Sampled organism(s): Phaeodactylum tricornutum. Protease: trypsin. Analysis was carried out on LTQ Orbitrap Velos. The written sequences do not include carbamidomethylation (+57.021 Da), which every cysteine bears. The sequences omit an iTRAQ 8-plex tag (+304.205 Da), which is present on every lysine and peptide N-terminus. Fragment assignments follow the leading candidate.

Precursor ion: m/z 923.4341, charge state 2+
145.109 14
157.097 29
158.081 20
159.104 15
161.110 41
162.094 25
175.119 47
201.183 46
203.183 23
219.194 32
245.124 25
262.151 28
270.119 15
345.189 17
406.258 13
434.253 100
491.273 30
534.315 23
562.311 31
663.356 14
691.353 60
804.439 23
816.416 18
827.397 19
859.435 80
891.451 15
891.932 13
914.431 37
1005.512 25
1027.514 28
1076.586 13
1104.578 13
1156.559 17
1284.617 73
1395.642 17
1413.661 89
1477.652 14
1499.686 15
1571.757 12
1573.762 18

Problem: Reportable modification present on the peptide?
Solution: Yes, the peptide carries oxidation on M11 and oxidation on M13.

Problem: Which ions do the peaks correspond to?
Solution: y1 +R = 175.119 | y2 +S = 262.151 | b1 +E = 434.253 | b2 +G = 491.273 | b3 +A = 562.311 | b4 +E = 691.353 | b5 +L = 804.439 | b8 +SGG = 1005.512 | b9 +V = 1104.578 | y2-NH3 = 245.124 | y3-CH4SO = 345.189 | a1 = 406.258 | a3 = 534.315 | a4 = 663.356 | a9 = 1076.586 | p-H2O++ = 914.431

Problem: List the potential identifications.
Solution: {"EGAELSGGVGM(ox)EM(ox)SR": 0.99}

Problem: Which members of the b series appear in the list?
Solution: b1, b2, b3, b4, b5, b8 and b9.

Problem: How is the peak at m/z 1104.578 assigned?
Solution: You are looking at b9 at m/z 1104.578, which corresponds to the first 9 residues (EGAELSGGV), charge 1+.

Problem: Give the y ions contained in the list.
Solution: y1 and y2.

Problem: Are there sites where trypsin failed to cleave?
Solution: None were missed.